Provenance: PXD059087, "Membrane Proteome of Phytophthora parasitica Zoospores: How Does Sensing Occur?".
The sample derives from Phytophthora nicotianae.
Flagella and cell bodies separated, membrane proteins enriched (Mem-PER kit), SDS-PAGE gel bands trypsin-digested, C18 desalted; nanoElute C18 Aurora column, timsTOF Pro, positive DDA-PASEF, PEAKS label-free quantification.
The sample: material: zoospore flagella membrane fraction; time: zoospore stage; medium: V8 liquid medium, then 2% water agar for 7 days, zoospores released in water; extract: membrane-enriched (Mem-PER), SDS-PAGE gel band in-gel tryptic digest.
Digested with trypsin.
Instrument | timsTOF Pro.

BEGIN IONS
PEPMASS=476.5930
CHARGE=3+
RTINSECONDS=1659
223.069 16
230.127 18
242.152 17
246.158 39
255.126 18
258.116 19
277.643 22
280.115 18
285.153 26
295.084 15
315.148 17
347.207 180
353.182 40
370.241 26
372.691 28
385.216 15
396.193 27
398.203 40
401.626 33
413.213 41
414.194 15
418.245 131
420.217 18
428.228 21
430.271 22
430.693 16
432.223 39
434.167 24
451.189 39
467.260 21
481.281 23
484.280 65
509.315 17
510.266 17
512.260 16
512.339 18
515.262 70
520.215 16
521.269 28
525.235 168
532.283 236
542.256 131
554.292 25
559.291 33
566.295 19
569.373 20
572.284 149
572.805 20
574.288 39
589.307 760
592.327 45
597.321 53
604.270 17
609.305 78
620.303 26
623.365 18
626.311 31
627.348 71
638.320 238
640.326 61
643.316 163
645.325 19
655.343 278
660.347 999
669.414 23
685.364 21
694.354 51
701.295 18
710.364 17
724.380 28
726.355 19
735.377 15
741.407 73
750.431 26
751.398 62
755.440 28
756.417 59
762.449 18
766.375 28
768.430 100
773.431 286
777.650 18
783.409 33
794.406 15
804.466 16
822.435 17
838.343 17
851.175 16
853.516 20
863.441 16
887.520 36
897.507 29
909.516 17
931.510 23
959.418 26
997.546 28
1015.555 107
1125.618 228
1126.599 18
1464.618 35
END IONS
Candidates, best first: {"GNIQELLAGNATAR": "99%"}
Modified residues: none
Elemental formula: C59H102N20O21
Theoretical neutral mass: 1426.7528 Da
Explained intensity: 71%
Bonds covered: 10 of 13
Marked peaks:
internal-IQ	242.152
y2+	246.158
b3+	285.153
y3+	347.207
b4-NH3+	396.193
b4+	413.213
y4+	418.245
internal-IQEL	484.280
y5-NH3+	515.262
b5-NH3+	525.235
y5+	532.283
b5+	542.256
y6-NH3+	572.284
y6+	589.307
a6+	627.348
b6-NH3+	638.320
y7-NH3+	643.316
b6+	655.343
y7+	660.347
b7-NH3+	751.398
b7+	768.430
y8+	773.431
b8-NH3+	822.435
y10-H2O+	997.546
y10+	1015.555
y11-H2O+	1125.618
y11-NH3+	1126.599